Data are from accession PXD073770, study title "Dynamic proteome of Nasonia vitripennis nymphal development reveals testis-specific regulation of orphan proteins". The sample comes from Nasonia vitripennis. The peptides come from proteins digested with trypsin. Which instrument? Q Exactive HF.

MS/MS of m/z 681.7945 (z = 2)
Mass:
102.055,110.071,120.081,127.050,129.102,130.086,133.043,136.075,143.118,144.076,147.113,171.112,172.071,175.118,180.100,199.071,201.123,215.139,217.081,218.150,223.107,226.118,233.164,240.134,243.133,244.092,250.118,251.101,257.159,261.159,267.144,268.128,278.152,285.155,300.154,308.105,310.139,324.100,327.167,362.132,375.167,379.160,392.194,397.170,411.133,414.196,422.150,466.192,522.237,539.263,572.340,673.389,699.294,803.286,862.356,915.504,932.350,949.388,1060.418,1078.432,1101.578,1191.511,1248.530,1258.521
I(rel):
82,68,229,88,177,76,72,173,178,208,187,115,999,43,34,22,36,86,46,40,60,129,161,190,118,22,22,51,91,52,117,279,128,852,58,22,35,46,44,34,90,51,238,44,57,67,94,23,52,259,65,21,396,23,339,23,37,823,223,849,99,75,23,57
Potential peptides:
* NGLESYC(cam)FNMK - high
Modified residues: carbamidomethylation on C7
Bond coverage: 10 of 10
Source protein: Heat shock 70 kDa protein cognate 4 (100114493, A0A7M6UWG2)
Protein's organism: Nasonia vitripennis
Observed mass: 1361.574 Da
Marked peaks:
| m/z | ion |
|---|---|
| 102.055 | Imm-E |
| 120.081 | Imm-F |
| 129.102 | y(1)-H2O |
| 130.086 | y(1)-NH3 |
| 133.043 | Imm-C(cam) |
| 136.075 | Imm-Y |
| 143.118 | internal GL-CO |
| 144.076 | a(2) |
| 147.113 | y(1) |
| 171.112 | internal GL |
| 172.071 | b(2) |
| 199.071 | internal ES-H2O |
| 215.139 | internal LE-CO |
| 217.081 | internal ES |
| 223.107 | internal SY-CO |
| 243.133 | internal LE |
| 251.101 | internal SY |
| 257.159 | a(3) |
| 267.144 | b(3)-H2O |
| 268.128 | b(3)-NH3 |
| 278.152 | y(2) |
| 285.155 | b(3) |
| 300.154 | internal GLE |
| 308.105 | internal C(cam)F |
| 324.100 | internal YC(cam) |
| 375.167 | y(3)-NH3 |
| 392.194 | y(3) |
| 397.170 | b(4)-NH3 |
| 411.133 | internal SYC(cam) |
| 414.196 | b(4) |
| 422.150 | internal C(cam)FN |
| 466.192 | y(7)-H2O(2+) |
| 522.237 | y(4)-NH3 |
| 539.263 | y(4) |
| 699.294 | y(5) |
| 862.356 | y(6) |
| 949.388 | y(7) |
| 1060.418 | y(8)-H2O |
| 1078.432 | y(8) |
| 1191.511 | y(9) |
| 1248.530 | y(10) |